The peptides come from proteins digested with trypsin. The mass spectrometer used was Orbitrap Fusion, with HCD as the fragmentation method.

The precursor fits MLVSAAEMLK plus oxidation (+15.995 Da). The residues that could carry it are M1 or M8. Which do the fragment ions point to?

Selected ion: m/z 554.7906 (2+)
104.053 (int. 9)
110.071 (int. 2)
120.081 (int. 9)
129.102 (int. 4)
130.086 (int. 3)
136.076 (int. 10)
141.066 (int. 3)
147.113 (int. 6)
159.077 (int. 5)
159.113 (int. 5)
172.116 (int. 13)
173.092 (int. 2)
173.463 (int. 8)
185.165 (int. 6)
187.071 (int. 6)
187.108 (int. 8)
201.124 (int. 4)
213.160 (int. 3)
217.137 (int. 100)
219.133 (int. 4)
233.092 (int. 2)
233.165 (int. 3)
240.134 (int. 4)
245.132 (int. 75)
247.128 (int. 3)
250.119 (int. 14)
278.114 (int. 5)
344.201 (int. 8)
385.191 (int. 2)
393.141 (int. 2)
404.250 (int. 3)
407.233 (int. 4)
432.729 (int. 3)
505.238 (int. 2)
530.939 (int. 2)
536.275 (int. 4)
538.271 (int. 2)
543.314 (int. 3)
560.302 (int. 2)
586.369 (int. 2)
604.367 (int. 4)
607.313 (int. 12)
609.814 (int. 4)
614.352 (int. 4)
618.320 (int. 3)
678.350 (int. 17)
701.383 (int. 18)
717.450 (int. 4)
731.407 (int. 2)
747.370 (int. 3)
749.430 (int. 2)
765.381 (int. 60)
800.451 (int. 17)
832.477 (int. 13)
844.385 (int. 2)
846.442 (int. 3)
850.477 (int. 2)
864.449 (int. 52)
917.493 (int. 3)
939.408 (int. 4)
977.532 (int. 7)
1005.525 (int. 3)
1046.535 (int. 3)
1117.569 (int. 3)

Compatible with b2 at 245.132, y7 at 765.381 and y8 at 864.449: M8. Not compatible: M1. MLVSAAEM(+15.99)LK, with M8 as the site.

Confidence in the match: confident
Ion assignments: 217.137 a2, 245.132 b2, 765.381 y7, 864.449 y8, 701.383 y7-CH4SO, 800.451 y8-CH4SO, 678.350 y6, 607.313 y5, 104.053 immonium M, 344.201 b3, 187.108 int(VS), 977.532 y9, 147.113 y1, 185.165 int(LV-CO), 159.077 int(SA), 159.113 int(VS-CO), 407.233 y3, 536.275 y4, 129.102 y1-H2O, 614.352 y6-CH4SO, 432.729 y8(2+), 543.314 y5-CH4SO, 141.066 int(SA-H2O), 213.160 int(LV), 130.086 y1-NH3, 846.442 y8-H2O, 747.370 y7-H2O